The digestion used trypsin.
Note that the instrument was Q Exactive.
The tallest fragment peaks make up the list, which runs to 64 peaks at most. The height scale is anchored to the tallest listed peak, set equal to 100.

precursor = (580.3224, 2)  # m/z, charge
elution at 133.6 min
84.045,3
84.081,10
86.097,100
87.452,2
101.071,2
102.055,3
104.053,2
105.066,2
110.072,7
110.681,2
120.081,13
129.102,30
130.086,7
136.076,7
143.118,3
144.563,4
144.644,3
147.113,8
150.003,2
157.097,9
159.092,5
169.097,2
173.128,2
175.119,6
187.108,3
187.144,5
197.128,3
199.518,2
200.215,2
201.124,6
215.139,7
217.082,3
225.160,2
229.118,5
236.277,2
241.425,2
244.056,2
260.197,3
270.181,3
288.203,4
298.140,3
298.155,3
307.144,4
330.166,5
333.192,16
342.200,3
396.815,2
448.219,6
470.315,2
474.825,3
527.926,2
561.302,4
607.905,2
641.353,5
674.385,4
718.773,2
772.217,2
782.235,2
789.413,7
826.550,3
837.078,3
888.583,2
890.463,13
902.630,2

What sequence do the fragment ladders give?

From precursor m/z 580.3224 and charge 2+, the neutral mass comes to 1158.630 Da.

y-ion series, C-terminus onward, starting at 19.018 (water plus a proton):
y1 147.113: +128.095 = K
y2 333.192: +186.079 = W
y3 448.219: +115.027 = D
y4 561.302: +113.083 = L/I
y5 674.385: +113.083 = L/I
y6 789.413: +115.028 = D
y7 890.463: +101.050 = T
Step from the last y ion to MH+: 269.17 = a mass that would fit L/I + R

Take a proton (1.007) as the start and read the b series from the N-terminus:
b 157.097: +156.090 = a mass that would fit R, or G + V
b 270.181: +113.084 = L/I

What the steps support is (156.090 Da)LTDLLDWK; they leave the rest open. L stands for leucine or isoleucine, which have the same mass.

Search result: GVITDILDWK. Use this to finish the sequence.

GV weighs 156.090, for the gap of 156.090.
Its calculated mass is 1158.628 Da, and the precursor gives 1158.630.

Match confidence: firm, 99%
Matched peaks: 84.081: imm. K-NH3 | 86.097: imm. L/I | 129.102: a2 | 130.086: y1-NH3 | 147.113: y1 | 157.097: b2 | 159.092: imm. W | 187.144: int. IT-CO | 197.128: int. IT-H2O | 201.124: int. DI-CO | 215.139: int. IT | 217.082: int. TD | 229.118: int. DI | 270.181: b3 | 330.166: int. ITD | 333.192: y2 | 342.200: int. DIL | 448.219: y3 | 561.302: y4 | 674.385: y5 | 789.413: y6 | 890.463: y7